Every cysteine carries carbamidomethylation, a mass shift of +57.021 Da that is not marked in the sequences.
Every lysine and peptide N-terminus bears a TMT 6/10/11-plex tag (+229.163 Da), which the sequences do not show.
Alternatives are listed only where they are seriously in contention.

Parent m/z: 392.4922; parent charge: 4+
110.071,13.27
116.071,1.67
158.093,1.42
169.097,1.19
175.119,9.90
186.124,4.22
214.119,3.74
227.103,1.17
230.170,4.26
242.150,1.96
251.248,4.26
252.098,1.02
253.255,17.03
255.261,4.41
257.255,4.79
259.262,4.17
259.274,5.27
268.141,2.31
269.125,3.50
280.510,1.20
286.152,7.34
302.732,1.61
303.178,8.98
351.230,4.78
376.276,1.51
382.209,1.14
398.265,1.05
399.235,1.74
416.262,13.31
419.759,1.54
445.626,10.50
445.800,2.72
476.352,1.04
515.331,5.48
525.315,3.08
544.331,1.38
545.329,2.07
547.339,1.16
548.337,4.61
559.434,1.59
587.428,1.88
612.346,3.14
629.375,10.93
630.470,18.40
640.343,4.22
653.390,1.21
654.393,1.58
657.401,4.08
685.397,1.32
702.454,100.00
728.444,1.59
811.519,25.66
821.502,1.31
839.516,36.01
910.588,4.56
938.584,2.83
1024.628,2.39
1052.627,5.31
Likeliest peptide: KDHVNVLQR
Chance of being right: 99%
Also possible: none
Mass error: -0.7 ppm
Bond coverage: 8 of 8
Taxon: Mytilus galloprovincialis
Ion assignments: 702.454 [b2], 839.516 [b3], 811.519 [a3], 416.262 [y3], 110.071 [imm. H], 629.375 [y5], 175.119 [y1], 303.178 [y2], 286.152 [y2-17], 515.331 [y4], 1052.627 [b5], 910.588 [a4], 230.170 [intact tag], 186.124 [VN-28 internal], 214.119 [VN internal], 612.346 [y5-17], 938.584 [b4], 1024.628 [a5], 242.150 [LQ internal], 587.428 [b1], 399.235 [y3-17], 728.444 [y6], 559.434 [a1], 158.093 [y1-17], 821.502 [b3-18], 280.510 [b3^3]

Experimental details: This one is from Mytilus galloprovincialis. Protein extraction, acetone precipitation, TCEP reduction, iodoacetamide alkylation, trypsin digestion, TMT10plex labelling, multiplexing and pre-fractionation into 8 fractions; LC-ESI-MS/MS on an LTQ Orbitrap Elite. Conditions of this sample: material: oocytes; multiplexed conditions: seawater control, DMSO 1.5 M, ethylene glycol 1.5 M, each cryoprotectant with flash freezing or monitored slow freezing; fraction: 6. Proteolysis was carried out with trypsin. Instrument | LTQ Orbitrap Elite.